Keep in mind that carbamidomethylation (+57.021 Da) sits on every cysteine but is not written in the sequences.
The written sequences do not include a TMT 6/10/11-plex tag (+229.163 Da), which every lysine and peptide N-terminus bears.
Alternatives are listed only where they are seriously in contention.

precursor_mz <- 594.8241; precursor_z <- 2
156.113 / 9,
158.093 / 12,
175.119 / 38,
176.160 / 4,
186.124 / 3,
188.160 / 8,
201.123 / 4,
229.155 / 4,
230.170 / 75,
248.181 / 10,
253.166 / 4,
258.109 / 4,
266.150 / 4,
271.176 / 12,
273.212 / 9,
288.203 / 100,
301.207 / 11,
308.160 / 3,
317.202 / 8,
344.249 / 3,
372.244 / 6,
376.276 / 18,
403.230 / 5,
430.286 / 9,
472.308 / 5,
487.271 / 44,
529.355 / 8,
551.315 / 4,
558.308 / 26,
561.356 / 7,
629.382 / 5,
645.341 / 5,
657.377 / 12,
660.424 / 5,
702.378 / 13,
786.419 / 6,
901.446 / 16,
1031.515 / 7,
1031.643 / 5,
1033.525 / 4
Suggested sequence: AADAVEDLR, 99%
Modifications: only the fixed ones | Formula: C47[13C]4H86N13[15N]O18 | Theoretical neutral mass: 1187.6349 Da | Mass error: -1.1 ppm | Matched intensity: 74% | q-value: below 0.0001 | Source protein: Protein kinase C and casein kinase substrate in neurons protein 2 (Pacsin2, Q9WVE8) | Observed mass: 1187.634 Da | Residues whose order the peaks leave open: none
Peak labels:
y1: 175.12
y2: 288.20
y3: 403.23
y6: 702.38
b1: 301.21
b2: 372.24
b3: 487.27
b4: 558.31
b5: 657.38
b6: 786.42
b7: 901.45
y1-NH3: 158.09
y2-NH3: 271.18
a1: 273.21
a2: 344.25
a5: 629.38
int(ADA): 258.11
whole tag: 230.17

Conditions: Sampled organism(s): Mus musculus. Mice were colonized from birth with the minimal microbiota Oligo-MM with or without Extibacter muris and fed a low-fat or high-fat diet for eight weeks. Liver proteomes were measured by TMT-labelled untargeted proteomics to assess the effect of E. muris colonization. Liver lysed in urea/CHAPS buffer, desalted, TMT-10-plex labelled; nano-UPLC (C18, 150 min gradient) on Q Exactive HF; search against mouse UniProt in ProteomeDiscoverer 2.2. Proteins were proteolysed with trypsin. The peptides were measured on Q Exactive HF.